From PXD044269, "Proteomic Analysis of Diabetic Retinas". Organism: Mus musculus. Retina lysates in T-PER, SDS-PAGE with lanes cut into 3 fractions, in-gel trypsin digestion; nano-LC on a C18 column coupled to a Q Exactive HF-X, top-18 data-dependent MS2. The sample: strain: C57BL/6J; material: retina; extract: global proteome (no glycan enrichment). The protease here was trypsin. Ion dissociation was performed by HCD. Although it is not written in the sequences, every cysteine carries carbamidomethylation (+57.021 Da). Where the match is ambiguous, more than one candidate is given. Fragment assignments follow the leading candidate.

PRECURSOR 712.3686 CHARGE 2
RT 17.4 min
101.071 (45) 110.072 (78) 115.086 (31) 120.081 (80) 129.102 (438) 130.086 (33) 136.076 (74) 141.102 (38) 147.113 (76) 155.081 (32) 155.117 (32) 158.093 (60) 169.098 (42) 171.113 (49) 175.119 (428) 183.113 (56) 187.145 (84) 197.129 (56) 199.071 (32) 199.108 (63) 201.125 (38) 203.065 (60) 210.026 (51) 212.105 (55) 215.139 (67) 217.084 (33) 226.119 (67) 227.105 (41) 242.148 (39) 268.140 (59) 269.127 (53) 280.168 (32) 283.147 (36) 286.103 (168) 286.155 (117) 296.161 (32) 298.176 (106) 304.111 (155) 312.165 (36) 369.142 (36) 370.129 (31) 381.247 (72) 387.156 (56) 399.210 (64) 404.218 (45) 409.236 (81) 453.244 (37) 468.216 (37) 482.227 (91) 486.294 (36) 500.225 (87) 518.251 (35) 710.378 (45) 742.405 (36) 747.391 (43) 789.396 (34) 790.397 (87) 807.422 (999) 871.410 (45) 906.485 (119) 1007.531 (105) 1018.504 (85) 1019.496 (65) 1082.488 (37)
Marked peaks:
110.072 Imm-H
155.081 internal PG
158.093 y1-NH3
175.119 y1
183.113 internal TV-H2O
187.145 internal TL-CO
197.129 internal VP
201.125 internal TV
203.065 b2
215.139 internal TL
226.119 internal PGA
280.168 internal TVP-H2O
286.103 b3-H2O
298.176 internal TVP
304.111 b3
404.218 y9++
518.251 b5
710.378 y8
790.397 y9-NH3
807.422 y9
906.485 y10
1007.531 y11
Rank 1: SDTLTVPGAAAAGHR (prob. 99%)
Modifications: none; Monoisotopic mass: 1422.7215 Da; Error: +0.8 ppm; Intensity explained: 53%; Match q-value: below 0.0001; Protein match: Cyclic nucleotide-gated channel beta-1 (Cngb1, E1AZ71); Location: 574-588; Measured neutral mass: 1422.723 Da; Residues whose order the peaks leave open: S1-D2, G8-H14